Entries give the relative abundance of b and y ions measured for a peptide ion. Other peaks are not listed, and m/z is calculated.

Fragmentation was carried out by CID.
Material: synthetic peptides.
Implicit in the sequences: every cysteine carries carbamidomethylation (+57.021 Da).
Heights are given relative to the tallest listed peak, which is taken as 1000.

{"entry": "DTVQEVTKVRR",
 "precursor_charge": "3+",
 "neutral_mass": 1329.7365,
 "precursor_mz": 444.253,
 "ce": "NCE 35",
 "data": [[557.838, 1000, "y9^2+"], [508.304, 970, "y8^2+"], [558.383, 620, "y4"], [379.753, 160, "y6^2+"], [217.082, 130, "b2"], [578.820, 60, "b10^2+"], [175.119, 50, "y1"], [330.219, 40, "y5^2+"], [430.288, 40, "y3"], [279.695, 20, "y4^2+"], [316.150, 20, "b3"], [608.362, 20, "y10^2+"], [573.251, 10, "b5"]]}

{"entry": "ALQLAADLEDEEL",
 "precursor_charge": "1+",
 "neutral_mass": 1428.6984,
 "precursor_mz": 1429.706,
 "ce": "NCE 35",
 "data": [[1298.611, 1000, "b12"], [1169.568, 520, "b11"], [925.499, 260, "b9"], [796.456, 180, "b8"], [1040.526, 140, "b10"], [683.372, 80, "b7"], [933.405, 50, "y8"], [1245.584, 50, "y11"], [1004.442, 40, "y9"], [568.345, 30, "b6"], [1117.526, 30, "y10"], [497.308, 20, "b5"], [747.341, 20, "y6"], [862.368, 20, "y7"]]}

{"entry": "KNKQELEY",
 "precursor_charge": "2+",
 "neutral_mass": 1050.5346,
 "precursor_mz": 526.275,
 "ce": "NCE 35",
 "data": [[435.738, 1000, "b7^2+"], [741.425, 580, "b6"], [923.447, 460, "y7"], [809.404, 350, "y6"], [243.145, 320, "b2"], [870.468, 300, "b7"], [371.240, 260, "b3"], [628.341, 260, "b5"], [182.081, 210, "y1"], [499.299, 170, "b4"], [311.124, 110, "y2"], [405.206, 70, "y6^2+"], [681.309, 70, "y5"], [424.208, 50, "y3"], [462.227, 20, "y7^2+"], [553.250, 20, "y4"]]}